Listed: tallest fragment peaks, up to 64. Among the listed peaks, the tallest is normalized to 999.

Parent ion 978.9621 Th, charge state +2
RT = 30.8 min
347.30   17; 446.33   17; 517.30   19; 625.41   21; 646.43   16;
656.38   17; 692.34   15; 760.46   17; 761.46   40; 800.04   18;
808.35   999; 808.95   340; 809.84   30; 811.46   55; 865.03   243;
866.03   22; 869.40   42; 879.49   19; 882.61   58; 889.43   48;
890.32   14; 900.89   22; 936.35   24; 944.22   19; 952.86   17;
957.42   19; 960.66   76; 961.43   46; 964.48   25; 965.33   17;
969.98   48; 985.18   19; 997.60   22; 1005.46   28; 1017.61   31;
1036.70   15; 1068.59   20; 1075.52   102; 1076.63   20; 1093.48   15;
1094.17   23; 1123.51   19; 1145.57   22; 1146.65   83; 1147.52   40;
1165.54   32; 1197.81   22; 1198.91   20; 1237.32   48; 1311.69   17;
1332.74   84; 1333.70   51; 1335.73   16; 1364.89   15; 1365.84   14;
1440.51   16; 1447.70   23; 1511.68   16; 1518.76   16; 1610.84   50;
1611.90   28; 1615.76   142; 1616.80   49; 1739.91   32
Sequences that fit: {"VEIPADWAN[Deamidated]AQDEAVEAK": "strong"}
PTMs: deamidation on N9
Formula: C85H129N21O32
Monoisotopic mass: 1955.9113 Da
Error: -0.8 ppm
Bonds covered: 13 of 17
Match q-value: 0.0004
Measured neutral mass: 1955.910 Da
What each peak is:
m/z 347.30: y3
m/z 446.33: y4
m/z 625.41: b6
m/z 646.43: y6
m/z 761.46: y7
m/z 808.35: y15++
m/z 811.46: b7
m/z 865.03: y16++
m/z 882.61: b8
m/z 889.43: y8
m/z 890.32: y8 isotope
m/z 960.66: y9
m/z 969.98: precursor-H2O++
m/z 997.60: b9
m/z 1068.59: b10
m/z 1075.52: y10
m/z 1076.63: y10 isotope
m/z 1146.65: y11
m/z 1147.52: y11 isotope
m/z 1311.69: b12
m/z 1332.74: y12
m/z 1333.70: y12 isotope
m/z 1447.70: y13
m/z 1610.84: b15
m/z 1611.90: b15 isotope
m/z 1615.76: y15
m/z 1616.80: y15 isotope
m/z 1739.91: b16

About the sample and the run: Taxonomy: Eubacterium limosum. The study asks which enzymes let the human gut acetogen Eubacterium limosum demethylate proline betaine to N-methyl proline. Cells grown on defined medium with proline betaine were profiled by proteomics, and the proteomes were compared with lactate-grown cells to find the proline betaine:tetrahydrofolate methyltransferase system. Sample details: strain: ATCC 8486; material: cells; medium: defined medium with 50 mM proline betaine; treatment: growth substrate proline betaine. Proteins were cut into peptides with trypsin. These spectra were measured on Orbitrap Fusion. Fragments were measured at unit resolution, so match them within 0.5 m/z.